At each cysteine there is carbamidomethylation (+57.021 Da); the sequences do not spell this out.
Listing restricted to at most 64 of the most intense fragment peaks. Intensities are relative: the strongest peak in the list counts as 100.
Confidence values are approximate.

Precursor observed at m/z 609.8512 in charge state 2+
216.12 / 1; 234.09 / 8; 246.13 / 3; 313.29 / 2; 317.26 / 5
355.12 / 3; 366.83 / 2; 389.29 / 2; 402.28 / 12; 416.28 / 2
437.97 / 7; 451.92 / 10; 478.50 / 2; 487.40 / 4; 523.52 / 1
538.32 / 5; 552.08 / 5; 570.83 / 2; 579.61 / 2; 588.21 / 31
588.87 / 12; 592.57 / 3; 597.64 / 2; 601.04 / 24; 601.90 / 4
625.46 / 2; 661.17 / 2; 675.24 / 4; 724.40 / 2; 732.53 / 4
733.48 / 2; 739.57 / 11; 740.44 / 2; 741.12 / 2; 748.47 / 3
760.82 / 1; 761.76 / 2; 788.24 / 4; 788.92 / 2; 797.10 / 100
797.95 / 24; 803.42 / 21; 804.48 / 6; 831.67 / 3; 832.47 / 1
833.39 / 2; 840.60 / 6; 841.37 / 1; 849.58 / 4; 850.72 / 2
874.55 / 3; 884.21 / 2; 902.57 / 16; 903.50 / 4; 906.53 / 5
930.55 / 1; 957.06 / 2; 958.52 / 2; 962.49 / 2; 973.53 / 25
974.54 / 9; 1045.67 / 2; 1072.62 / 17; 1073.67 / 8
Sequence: [Carbamyl]-LRGTFNAVAVK
Conf.: fairly confident
Chemical formula: C54H91N17O15; Calculated mass: 1217.6881 Da; Error: -0.2 ppm; Share of listed intensity explained: 41%; Bonds covered: 8 of 10; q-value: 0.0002; Protein's organism: Bacillus subtilis
Matched peaks:
  246.13 y2+
  313.29 b2+
  317.26 y3+
  402.28 b7++
  416.28 y4+
  451.92 b8++
  487.40 y5+
  601.04 prec-H2O++
  732.53 b6+
  733.48 b6+ M+1
  748.47 y7+
  803.42 b7+
  804.48 b7+ M+1
  849.58 y8+
  850.72 y8+ M+1
  874.55 a8+
  902.57 b8+
  903.50 b8+ M+1
  906.53 y9+
  973.53 b9+
  974.54 b9+ M+1
  1072.62 b10+
  1073.67 b10+ M+1

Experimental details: Species: Bacillus subtilis subsp. subtilis str. 168. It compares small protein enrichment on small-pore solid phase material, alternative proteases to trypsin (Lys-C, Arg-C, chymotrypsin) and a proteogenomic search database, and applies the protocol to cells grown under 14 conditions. The peptides come from proteins digested with trypsin. The spectra were recorded with CID fragmentation. Fragment tolerance: 0.5 m/z.